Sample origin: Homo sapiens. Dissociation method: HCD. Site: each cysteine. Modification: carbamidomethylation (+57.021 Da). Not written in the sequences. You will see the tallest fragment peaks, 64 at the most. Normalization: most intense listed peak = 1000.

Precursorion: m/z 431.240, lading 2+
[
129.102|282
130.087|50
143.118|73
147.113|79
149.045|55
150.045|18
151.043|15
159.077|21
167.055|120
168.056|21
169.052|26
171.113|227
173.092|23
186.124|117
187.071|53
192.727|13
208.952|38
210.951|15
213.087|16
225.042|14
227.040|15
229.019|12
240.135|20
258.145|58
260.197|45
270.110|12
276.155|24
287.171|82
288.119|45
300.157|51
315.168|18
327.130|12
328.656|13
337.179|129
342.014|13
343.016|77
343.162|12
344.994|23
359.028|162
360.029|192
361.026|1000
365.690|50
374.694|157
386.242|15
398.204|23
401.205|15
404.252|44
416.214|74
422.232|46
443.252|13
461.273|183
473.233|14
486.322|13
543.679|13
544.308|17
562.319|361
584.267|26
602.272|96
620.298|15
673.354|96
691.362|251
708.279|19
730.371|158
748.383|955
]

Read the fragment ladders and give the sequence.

The precursor sits at m/z 431.240 with charge 2+, so the neutral mass is 860.465 Da.

We read the y series from the C-terminus, starting from water plus a proton (19.018):
y1 147.113: +128.095 = K
y2 276.155: +129.042 = E
y3 404.252: +128.097 = K
y4 461.273: +57.021 = G
y5 562.319: +101.046 = T
y6 691.362: +129.043 = E
y7 748.383: +57.021 = G
From the last y ion to the whole peptide (MH+): 113.09 = L/I

b ions: N-terminus first, starting mass one proton (1.007):
b2 171.113: +170.106 = a gap, perhaps A + V, or G + L/I
b3 300.157: +129.044 = E
b4 401.205: +101.048 = T

This spectrum was matched to LGETGKEK, which has a computed mass of 860.460 Da. These steps cannot tell L from I.

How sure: highly likely, 90%
Explained peaks: y1 = 147.113, y2 = 276.155, y3 = 404.252, y4 = 461.273, y5 = 562.319, y6 = 691.362, y7 = 748.383, y7^2 = 374.694, b2 = 171.113, b3 = 300.157, b4 = 401.205, y1-H2O = 129.102, y1-NH3 = 130.087, y2-H2O = 258.145, y3-H2O = 386.242, y5-H2O = 544.308, y6-H2O = 673.354, y6-H2O^2 = 337.179, y7-H2O = 730.371, y7-H2O^2 = 365.690, a2 = 143.118, precursor-H2O^2 = 422.232, internal TG = 159.077, internal GK = 186.124, internal GE = 187.071, internal GET-H2O = 270.110, internal TGK = 287.171, internal GET = 288.119, internal GKE = 315.168, internal ETGK = 416.214